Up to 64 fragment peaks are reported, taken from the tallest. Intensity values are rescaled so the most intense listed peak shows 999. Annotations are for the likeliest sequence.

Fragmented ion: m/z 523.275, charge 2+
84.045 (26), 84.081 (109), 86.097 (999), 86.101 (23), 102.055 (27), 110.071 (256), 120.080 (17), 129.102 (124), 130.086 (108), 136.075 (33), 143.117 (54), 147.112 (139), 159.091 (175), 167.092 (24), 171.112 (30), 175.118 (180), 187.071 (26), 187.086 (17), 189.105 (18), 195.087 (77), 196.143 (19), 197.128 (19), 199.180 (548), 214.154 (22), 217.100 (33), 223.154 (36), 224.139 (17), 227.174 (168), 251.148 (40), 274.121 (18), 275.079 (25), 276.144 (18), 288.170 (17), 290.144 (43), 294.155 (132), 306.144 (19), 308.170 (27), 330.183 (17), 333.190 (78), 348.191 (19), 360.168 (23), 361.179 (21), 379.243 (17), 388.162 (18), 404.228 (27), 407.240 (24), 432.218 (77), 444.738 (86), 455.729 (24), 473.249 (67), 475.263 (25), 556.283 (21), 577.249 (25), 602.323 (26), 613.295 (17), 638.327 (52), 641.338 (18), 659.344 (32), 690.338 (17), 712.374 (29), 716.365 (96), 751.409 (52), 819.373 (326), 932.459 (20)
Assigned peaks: 175.118: y1+ | 290.144: y2+ | 361.179: y3+ | 432.218: y4+ | 602.323: y6+ | 659.344: y7+ | 716.365: y8+ | 819.373: y9+ | 932.459: y10+ | 227.174: b2+ | 330.183: b3+ | 641.338: y7-H2O+ | 199.180: a2+ | 143.117: internal GI-CO | 171.112: internal GI | 187.071: internal AD | 189.105: internal LC-CO | 217.100: internal LC | 274.121: internal LCG | 275.079: internal CGGG | 86.097: Imm-L/I
Putative IDs: {"LLCGGGIAADR": "firm, 99%"}
Modified residues: none | Matched intensity: 56% | Backbone bonds with an ion: 9 of 10 | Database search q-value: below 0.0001 | Protein: Aldehyde dehydrogenase, mitochondrial (ALDH2, P05091) | Position in protein: 384-394 | Protein's organism: Homo sapiens | Measured neutral mass: 1044.535 Da | Order not fixed by the main ion series: G6-I7
Probably mixed in: VGHLYAAWK (2+, m/z 522.78): 147.112: y1+ | 294.155: b3+ | 333.190: y2+ | 404.228: y3+ | 407.240: b4+ | 475.263: y4+ | 638.327: y5+ | 712.374: b7+ | 751.409: y6+

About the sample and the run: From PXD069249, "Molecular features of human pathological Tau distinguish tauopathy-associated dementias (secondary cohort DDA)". organism=Homo sapiens. Pathological Tau was isolated from post-mortem brain tissue of people with different tauopathies to find disease-specific molecular features. This subset compares progressive supranuclear palsy, corticobasal degeneration and Pick's disease in one brain region (Brodmann area 39). The sample: material: brain tissue, Brodmann area 39; extract: sarkosyl-insoluble fraction; clinical group: progressive supranuclear palsy. Protein digestion was performed with trypsin. Instrument: Q Exactive HF; fragmentation: HCD.